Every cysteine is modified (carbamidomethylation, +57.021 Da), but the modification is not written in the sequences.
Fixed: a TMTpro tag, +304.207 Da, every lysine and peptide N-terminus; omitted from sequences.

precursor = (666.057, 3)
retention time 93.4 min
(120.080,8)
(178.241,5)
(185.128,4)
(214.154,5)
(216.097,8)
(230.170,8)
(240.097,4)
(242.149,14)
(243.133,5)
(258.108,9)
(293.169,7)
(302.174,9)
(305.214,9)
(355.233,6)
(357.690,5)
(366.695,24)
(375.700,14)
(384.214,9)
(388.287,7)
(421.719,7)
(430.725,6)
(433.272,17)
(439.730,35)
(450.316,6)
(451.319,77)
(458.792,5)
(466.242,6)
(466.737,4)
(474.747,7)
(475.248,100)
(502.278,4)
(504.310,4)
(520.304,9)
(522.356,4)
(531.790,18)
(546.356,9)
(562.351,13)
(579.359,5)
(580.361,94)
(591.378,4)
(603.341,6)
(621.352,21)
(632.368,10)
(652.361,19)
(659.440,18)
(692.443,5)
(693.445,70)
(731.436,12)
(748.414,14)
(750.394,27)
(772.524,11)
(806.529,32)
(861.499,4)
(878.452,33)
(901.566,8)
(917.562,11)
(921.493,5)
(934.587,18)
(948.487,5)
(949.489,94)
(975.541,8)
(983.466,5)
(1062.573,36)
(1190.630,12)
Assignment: QSTEQAIQLLEK
Est. probability: 99%
Mods: only the fixed ones; Molecular formula: C75[13C]14H152N18[15N]4O28; Explained intensity: 59%; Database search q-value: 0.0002; Source protein: Iduronate 2-sulfatase (IDS, P22304); Location: 200-211; Protein's organism: Homo sapiens; Stretches of unproven order: none
Marked peaks: 949.489: b6, 580.361: y2, 451.319: y1, 693.445: y3, 1062.573: b7, 878.452: b5, 806.529: y4, 750.394: b4, 621.352: b3, 934.587: y5, 433.272: b1, 242.149: int. IQ, 562.351: y2-H2O, 1190.630: b8, 917.562: y5-NH3, 520.304: b2, 305.214: tag ion, 258.108: int. EQ, 603.341: b3-H2O, 355.233: int. IQL, 458.792: y5-H2O²⁺, 243.133: int. LE, 214.154: int. IQ-CO, 921.493: a6, 185.128: int. AI, 240.097: int. EQ-H2O

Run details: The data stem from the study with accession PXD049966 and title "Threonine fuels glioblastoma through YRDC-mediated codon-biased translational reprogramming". Sample: Homo sapiens. Sample conditions: strain: GSC456; material: glioblastoma stem cells; health: glioblastoma; fraction: 04. Digestion was done with trypsin. The instrument was Orbitrap Fusion Lumos, and the fragmentation method was HCD.